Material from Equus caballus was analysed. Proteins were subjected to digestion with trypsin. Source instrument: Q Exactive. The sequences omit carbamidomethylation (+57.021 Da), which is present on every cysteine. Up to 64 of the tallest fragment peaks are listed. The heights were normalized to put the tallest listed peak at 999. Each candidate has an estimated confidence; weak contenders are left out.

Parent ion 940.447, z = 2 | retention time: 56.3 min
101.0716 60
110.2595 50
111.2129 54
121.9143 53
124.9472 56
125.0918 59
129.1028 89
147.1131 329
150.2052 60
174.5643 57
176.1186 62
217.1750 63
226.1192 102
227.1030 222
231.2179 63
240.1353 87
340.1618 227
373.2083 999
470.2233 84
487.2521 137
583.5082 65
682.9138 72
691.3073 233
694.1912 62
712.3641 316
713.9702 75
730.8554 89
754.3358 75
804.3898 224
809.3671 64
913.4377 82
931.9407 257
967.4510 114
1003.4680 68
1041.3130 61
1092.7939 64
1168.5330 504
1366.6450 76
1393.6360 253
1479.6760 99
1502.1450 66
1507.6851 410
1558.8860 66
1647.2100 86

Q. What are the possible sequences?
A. REFEELYSNPQNPEK, probability 99%

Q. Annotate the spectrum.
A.
147.1131	y1
373.2083	y3
487.2521	y4
712.3641	y6
913.4377	y8
691.3073	b5
804.3898	b6
967.4510	b7
1168.5330	b9
1393.6360	b11
1507.6851	b12
129.1028	y1-H2O
470.2233	y4-NH3
931.9407	prec-NH3²⁺
226.1192	PQ internal
227.1030	PE internal
340.1618	NPQ internal
101.0716	imm Q